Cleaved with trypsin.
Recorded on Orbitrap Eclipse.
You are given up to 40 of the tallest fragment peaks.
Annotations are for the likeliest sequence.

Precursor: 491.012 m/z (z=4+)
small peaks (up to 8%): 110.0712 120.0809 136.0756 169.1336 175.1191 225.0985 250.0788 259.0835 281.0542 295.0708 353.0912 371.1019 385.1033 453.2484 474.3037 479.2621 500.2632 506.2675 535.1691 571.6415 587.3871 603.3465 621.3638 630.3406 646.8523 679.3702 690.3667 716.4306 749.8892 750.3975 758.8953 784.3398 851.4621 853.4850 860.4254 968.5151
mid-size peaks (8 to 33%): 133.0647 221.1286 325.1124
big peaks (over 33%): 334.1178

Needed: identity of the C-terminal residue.
Arginine (R)

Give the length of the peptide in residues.
17 residues in total.

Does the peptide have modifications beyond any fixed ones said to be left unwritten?
The answer is no.

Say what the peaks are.
175.1191 y1 | 474.3037 y4 | 603.3465 y5 | 716.4306 y6 | 853.4850 y7 | 968.5151 y8 | 646.8523 y11²⁺ | 690.3667 y12²⁺ | 758.8953 y13²⁺ | 506.2675 y13³⁺ | 571.6415 y15³⁺ | 749.8892 y13-H2O²⁺ | 221.1286 a2 | 479.2621 IDHI internal | 110.0712 immonium H | 120.0809 immonium F | 750.3975 y13-H2O²⁺ 13C

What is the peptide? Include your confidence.
TFPVHSPNIDHIEVVTR (prob. 0.99)

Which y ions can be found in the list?
y1, y4, y5, y6, y7, y8, y11, y12, y13 and y15.

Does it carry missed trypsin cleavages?
Zero.